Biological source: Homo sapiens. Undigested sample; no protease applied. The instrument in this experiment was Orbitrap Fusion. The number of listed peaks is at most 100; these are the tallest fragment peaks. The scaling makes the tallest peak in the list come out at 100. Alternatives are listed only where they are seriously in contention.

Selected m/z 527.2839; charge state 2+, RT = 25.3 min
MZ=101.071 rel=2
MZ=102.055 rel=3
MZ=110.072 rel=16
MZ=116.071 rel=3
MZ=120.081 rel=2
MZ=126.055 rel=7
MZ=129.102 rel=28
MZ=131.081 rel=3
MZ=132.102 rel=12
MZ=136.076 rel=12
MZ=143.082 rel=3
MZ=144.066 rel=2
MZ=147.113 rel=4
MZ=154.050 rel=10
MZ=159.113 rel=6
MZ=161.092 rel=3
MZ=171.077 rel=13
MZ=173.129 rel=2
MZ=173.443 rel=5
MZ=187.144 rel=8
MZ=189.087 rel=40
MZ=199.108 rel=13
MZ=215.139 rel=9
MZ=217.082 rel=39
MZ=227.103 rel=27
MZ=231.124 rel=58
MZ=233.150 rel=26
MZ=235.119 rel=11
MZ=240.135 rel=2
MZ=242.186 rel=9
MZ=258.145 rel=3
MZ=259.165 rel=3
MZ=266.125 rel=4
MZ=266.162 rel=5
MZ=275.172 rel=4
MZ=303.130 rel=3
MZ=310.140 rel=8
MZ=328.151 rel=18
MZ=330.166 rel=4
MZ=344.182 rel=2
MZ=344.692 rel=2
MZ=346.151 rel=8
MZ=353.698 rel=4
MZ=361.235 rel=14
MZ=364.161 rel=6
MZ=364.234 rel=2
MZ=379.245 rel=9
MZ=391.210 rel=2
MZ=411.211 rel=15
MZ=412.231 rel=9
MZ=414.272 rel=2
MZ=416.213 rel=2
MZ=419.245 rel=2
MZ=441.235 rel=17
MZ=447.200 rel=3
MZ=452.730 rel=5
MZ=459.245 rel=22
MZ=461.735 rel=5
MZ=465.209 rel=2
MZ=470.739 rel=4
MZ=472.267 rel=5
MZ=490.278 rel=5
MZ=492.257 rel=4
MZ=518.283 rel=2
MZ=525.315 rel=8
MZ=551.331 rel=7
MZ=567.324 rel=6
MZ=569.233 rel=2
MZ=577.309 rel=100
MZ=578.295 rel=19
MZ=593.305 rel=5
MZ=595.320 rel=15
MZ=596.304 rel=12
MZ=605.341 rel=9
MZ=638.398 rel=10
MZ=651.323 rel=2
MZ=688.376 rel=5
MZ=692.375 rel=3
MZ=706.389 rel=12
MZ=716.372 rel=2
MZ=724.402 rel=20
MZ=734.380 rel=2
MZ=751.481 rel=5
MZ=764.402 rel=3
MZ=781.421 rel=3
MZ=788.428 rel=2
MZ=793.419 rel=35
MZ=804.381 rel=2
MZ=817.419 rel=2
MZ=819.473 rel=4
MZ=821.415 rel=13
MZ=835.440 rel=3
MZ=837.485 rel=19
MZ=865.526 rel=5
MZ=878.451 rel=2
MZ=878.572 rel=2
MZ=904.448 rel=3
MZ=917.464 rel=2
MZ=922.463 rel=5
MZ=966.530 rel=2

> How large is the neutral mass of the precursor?
The value is 1052.553 Da, the product of (m/z − 1.00728) and 2.

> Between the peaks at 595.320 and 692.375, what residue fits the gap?
Between the peaks lies a gap of 97.055, matching proline (P), for which the residue mass is 97.053.

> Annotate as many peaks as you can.
- 132.102: y1 +I
- 233.150: y2 +T
- 459.245: y4 +PE
- 596.304: y5 +H
- 724.402: y6 +K
- 837.485: y7 +I
- 419.245: y7^2
- 966.530: y8 +E
- 217.082: b2 +SE
- 330.166: b3 +I
- 595.320: b5 +KH
- 692.375: b6 +P
- 821.415: b7 +E
- 411.211: b7^2
- 922.463: b8 +T
- 461.735: b8^2
- 215.139: y2-H2O
- 344.182: y3-H2O
- 706.389: y6-H2O
- 353.698: y6-H2O^2
- 819.473: y7-H2O
- 441.235: b4-NH3
- 577.309: b5-H2O
- 578.295: b5-NH3
- 904.448: b8-H2O
- 452.730: b8-H2O^2
- 189.087: a2
- 567.324: a5
- 793.419: a7
- 518.283: p-H2O^2
- 199.108: int PE-CO
- 227.103: int PE
- 235.119: int HP
- 242.186: int IK
- 266.162: int KH
- 310.140: int PET-H2O
- 328.151: int PET
- 346.151: int HPE-H2O
- 364.161: int HPE
- 379.245: int IKH
- 465.209: int HPET
- 492.257: int KHPE
- 102.055: immonium E
- 110.072: immonium H

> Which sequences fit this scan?
SEIKHPETI
Confidence: firm, 99%
Probably mixed in: STNLIIHQK [z=2] - y1 147.113, y2 275.172, b3 303.130, y3 412.231, b4 416.213, y4 525.315, y5 638.398, y6 751.481, y7 865.526